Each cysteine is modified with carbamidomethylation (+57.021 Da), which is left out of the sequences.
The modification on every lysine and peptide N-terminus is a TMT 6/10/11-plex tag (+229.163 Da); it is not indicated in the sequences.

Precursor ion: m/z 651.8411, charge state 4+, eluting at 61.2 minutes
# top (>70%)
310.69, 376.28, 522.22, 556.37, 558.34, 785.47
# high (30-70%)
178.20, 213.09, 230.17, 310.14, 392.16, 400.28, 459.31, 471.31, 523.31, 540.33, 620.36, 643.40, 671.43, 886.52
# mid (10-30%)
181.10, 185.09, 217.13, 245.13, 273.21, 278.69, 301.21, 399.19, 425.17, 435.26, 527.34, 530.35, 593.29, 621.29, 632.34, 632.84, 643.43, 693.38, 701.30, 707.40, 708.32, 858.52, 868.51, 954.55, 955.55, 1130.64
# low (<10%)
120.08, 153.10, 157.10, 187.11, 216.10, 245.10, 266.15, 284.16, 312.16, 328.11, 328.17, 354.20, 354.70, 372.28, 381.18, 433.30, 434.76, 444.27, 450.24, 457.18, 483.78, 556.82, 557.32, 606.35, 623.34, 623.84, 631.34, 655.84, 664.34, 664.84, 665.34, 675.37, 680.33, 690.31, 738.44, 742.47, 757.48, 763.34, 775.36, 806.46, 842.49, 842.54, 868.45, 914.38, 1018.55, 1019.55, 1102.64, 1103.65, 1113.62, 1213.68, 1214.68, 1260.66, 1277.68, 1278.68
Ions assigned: immonium F 120.08; SP-28 internal 157.10; SP internal 185.09; VS internal 187.11; PD internal 213.09; NT internal 216.10; PF-28 internal 217.13; intact tag 230.17; M[+15.9949]P internal 245.10; PF internal 245.13; VSP-18 internal 266.15; a1 273.21; y3-64^2+ 278.69; VSP internal 284.16; b1 301.21; PPD internal 310.14; y3^2+ 310.69; PDV internal 312.16; DPD internal 328.11; y4^2+ 354.20; a2 372.28; y1 376.28; PFM[+15.9949] internal 392.16; PDVS internal 399.19; b2 400.28; PDPD internal 425.17; M[+15.9949]PPD internal 457.18; y2-64 459.31; b3 471.31; PPDPD internal 522.22; y2 523.31; a4 530.35; b4-18 540.33; y3-64 556.37; b4 558.34; y3 620.36; PPDPDV internal 621.29; y10-64^2+ 632.34; y4-64 643.40; a5 643.43; y10^2+ 664.34; y10^2+ isotope 664.84; y10^2+ 2nd isotope 665.34; b5 671.43; PFM[+15.9949]PPD internal 701.30; y4 707.40; y5-64 742.47; a6 757.48; b6 785.47; y5 806.46; a7 858.52; b7-18 868.51; b7 886.52; y7-64 954.55; y7-64 isotope 955.55; y7 1018.55; a9 1102.64; b9-17 1113.62; b9 1130.64; b10-64 1213.68; b10-64 isotope 1214.68; b10-17 1260.66; b10 1277.68; b10 isotope 1278.68
Ranked matches:
- AVASLNTPFM[+15.9949]PPDPDVSPM[+15.9949]K | 0.99
Modifications: oxidation on M10 and oxidation on M19
Molecular formula: C110[13C]8H188N24[15N]2O35S2
Mass error: -1.1 ppm
Share of listed intensity explained: 84%
Bond coverage: 15 of 19
From protein: Bifunctional epoxide hydrolase 2 (Ephx2, P34914)
Organism: Mus musculus

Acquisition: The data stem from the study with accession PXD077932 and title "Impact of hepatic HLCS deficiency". The sample was taken from Mus musculus. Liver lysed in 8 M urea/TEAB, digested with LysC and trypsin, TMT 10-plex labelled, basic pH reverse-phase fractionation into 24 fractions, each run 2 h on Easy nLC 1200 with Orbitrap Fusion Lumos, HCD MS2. Experimental condition: run type: fraction series; material: liver; genotype: Hlcs floxed; time: 24 h fasted; tmt mix: eGFP-injected control and iCre-injected Hlcs liver knockout; fraction: 5. Enzymatic digestion was performed using trypsin. Note that the data were acquired on Orbitrap Fusion Lumos with HCD fragmentation.